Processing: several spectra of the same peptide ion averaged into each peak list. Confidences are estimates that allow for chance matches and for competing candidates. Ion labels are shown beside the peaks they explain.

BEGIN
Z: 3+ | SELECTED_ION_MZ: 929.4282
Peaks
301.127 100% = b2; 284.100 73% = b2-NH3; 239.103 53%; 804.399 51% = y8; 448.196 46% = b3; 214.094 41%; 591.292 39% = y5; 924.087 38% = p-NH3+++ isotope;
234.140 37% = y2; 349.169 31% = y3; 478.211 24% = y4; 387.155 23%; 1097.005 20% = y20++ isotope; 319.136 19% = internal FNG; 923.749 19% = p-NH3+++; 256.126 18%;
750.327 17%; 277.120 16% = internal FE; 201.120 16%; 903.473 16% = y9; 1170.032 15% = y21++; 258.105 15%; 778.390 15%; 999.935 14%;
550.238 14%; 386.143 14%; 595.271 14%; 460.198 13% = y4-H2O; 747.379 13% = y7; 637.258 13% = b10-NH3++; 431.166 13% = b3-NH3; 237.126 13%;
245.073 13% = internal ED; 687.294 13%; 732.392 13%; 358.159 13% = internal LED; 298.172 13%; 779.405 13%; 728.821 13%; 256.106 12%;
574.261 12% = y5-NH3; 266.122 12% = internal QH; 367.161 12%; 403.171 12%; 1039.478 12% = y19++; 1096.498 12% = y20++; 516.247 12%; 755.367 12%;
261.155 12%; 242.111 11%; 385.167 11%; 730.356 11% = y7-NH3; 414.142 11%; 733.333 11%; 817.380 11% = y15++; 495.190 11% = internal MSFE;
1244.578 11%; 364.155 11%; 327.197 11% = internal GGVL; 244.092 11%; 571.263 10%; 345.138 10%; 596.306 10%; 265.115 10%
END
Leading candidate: WNFFNGMQQHVMSFEVGGVLEDSK (99%)
PTMs: none
Elemental formula: C125H180N32O37S2
Calculated monoisotopic mass: 2785.2629 Da
Intensity explained: 58%
Residues whose order the peaks leave open: W1-N2, G6-Q9, H10-E15, G18-V19, S23-K24

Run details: The sample analysed here came from Zea mays. The experiment used CID for fragmentation.